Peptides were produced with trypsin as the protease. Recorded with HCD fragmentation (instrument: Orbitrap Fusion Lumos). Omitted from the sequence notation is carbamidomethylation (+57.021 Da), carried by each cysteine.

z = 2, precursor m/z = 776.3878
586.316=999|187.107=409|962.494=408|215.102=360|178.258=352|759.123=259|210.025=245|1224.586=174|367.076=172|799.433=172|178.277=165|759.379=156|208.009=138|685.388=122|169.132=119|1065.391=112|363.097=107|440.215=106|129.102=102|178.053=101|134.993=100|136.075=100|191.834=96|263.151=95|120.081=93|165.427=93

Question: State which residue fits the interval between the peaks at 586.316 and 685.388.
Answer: The interval measures 99.072 and matches valine (V), residue mass 99.068.

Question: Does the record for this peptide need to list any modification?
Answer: No, none to report.

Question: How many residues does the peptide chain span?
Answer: 13 residues in total.

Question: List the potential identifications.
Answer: DVLDFYNVPVQDK (very strong, 99%)

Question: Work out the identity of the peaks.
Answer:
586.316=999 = y5|187.107=409 = a2|962.494=408 = y8|215.102=360 = b2|178.258=352 = ?|759.123=259 = ?|210.025=245 = ?|1224.586=174 = y10|367.076=172 = ?|799.433=172 = y7|178.277=165 = ?|759.379=156 = ?|208.009=138 = ?|685.388=122 = y6|169.132=119 = ?|1065.391=112 = ?|363.097=107 = ?|440.215=106 = internal PVQD|129.102=102 = y1-H2O|178.053=101 = ?|134.993=100 = ?|136.075=100 = imm. Y|191.834=96 = ?|263.151=95 = ?|120.081=93 = imm. F|165.427=93 = ?